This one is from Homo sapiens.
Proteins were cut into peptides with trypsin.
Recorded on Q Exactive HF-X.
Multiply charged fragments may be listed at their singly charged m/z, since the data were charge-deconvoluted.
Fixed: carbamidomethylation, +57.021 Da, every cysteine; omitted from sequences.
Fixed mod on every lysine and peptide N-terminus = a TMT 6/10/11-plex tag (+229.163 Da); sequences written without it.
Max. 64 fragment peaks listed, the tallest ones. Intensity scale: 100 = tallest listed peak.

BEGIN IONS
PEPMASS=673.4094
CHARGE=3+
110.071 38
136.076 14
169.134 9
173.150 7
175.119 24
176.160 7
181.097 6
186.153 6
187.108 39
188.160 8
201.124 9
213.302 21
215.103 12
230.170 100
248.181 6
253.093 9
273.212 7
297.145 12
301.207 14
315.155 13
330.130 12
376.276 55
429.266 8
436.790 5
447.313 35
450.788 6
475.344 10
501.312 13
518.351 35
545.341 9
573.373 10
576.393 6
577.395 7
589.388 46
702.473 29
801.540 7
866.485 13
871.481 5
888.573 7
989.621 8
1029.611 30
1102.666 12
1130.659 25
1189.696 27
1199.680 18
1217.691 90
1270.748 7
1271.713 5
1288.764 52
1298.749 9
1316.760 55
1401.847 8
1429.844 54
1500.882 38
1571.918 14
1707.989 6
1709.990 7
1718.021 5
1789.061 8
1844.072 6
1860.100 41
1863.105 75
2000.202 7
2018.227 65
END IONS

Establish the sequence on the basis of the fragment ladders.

The neutral mass calculated from the precursor m/z 673.4094 and charge 3+ is 2017.206 Da.

y ladder, starting at 19.018 for water plus a proton, read from the C-terminus:
y1 376.276: +357.258 = K(+229.16)
y2 447.313: +71.037 = A
y3 518.351: +71.038 = A
y4 589.388: +71.037 = A
y5 702.473: +113.085 = L/I
y6 801.540: +99.067 = V
y7 888.573: +87.033 = S
y8 989.621: +101.048 = T
y ion 1718.021: +728.400 = a gap, left open
Interval from the last y ion to the full peptide (MH+): 300.19 = A with the terminal +229.16

The b-ion series, read from the N-terminus, with a start of 1.007 (one proton):
b1 301.207: +300.200 = A with the terminal +229.16
b2 429.266: +128.059 = Q
b ion 1029.611: +600.345 = a gap, left open
b ion 1130.659: +101.048 = T
b ion 1217.691: +87.032 = S
b ion 1316.760: +99.069 = V
b ion 1429.844: +113.084 = L/I
b ion 1500.882: +71.038 = A
b ion 1571.918: +71.036 = A
How far from the last b ion to MH+ minus water? 428.29 = a gap that fits A + K(+229.16) (order open)

So far the sequence reads AQ<600.345>TSVLAAAK, with masses in place of the unread parts. Read L as L or I.

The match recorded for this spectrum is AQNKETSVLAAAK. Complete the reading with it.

600.345 Da is NK(tmt)E, whose residues add up to 600.343.
Its calculated mass is 2017.214 Da, and the precursor gives 2017.206.

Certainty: 0.99
Annotated peaks:
- 230.170: whole tag
- 1217.691: b7+
- 2018.227: parent+
- 376.276: y1+
- 1316.760: b8+
- 1429.844: b9+
- 1288.764: a8+
- 589.388: y4+
- 187.108: int SV
- 1500.882: b10+
- 447.313: y2+
- 518.351: y3+
- 1029.611: b5+
- 702.473: y5+
- 1189.696: a7+
- 1130.659: b6+
- 1199.680: b7-H2O+
- 1571.918: b11+
- 301.207: b1+
- 1102.666: a6+
- 1298.749: b8-H2O+
- 429.266: b2+
- 1401.847: a9+
- 989.621: y8+
- 273.212: a1+
- 801.540: y6+
- 888.573: y7+
- 450.788: b4++
- 1718.021: y12+